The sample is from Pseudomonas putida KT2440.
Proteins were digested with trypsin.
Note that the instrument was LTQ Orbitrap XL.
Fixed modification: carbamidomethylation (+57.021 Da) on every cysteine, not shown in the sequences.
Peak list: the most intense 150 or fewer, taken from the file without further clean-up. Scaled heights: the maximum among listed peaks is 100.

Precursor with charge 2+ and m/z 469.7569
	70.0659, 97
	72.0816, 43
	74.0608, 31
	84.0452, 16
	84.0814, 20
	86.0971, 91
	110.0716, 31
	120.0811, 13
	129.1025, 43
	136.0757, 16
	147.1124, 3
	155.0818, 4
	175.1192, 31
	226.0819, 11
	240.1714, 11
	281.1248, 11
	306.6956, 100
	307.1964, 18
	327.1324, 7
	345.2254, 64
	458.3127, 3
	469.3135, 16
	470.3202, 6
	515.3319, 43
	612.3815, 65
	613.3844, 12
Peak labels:
* 306.6956 = y6^2
* 70.0659 = immonium P
* 86.0971 = immonium L/I
* 612.3815 = y6
* 345.2254 = y3
* 515.3319 = y5
* 175.1192 = y1
* 74.0608 = immonium T
* 307.1964 = y6^2 13C
* 84.0452 = a1
* 613.3844 = y6 13C
* 226.0819 = b2
* 327.1324 = b3
* 155.0818 = int(PG)
* 458.3127 = y4
First choice: (pyro)-QNTPGIGIR
Estimated confidence: 0.99
PTMs: cyclisation to pyroglutamate on the N-terminus
Precursor error: +1.2 ppm
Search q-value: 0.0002